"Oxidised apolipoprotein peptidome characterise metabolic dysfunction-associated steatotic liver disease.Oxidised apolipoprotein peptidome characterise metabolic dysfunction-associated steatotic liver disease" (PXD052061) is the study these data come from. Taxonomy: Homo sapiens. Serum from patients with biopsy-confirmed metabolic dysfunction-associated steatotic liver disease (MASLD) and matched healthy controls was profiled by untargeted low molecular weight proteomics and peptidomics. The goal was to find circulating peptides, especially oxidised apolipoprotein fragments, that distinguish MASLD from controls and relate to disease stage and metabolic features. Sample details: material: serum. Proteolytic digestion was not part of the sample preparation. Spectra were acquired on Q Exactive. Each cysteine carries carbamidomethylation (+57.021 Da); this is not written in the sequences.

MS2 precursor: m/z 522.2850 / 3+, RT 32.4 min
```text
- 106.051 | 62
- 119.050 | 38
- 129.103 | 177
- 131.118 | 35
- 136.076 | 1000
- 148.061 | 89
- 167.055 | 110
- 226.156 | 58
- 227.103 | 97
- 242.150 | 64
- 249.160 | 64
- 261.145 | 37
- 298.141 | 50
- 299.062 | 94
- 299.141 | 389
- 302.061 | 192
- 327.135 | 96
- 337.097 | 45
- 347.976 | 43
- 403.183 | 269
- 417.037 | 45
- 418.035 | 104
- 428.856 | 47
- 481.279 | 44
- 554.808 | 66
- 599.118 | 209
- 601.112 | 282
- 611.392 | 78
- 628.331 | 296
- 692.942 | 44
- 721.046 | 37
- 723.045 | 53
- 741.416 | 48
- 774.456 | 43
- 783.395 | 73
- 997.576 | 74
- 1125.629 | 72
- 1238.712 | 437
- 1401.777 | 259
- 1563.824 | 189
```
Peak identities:
- y1 +S, 106.051
- y4 +PEA, 403.183
- y6 +PK, 628.331
- y7 +I, 741.416
- y10 +GAK, 997.576
- y11 +Q, 1125.629
- y12 +L, 1238.712
- y13 +Y, 1401.777
- b2 +YY, 327.135
- y11-NH3++, 554.808
- a2, 299.141
- int. PK, 226.156
- int. PE, 227.103
- int. LQ, 242.150
- int. PEA, 298.141
- imm(Y), 136.076
First choice: YYLQGAKIPKPEAS
Est. probability: 99%
Other possibilities: n/a
Modifications: none
Monoisotopic mass: 1563.8297 Da
Matched intensity: 61%
Backbone bonds with an ion: 8 of 13
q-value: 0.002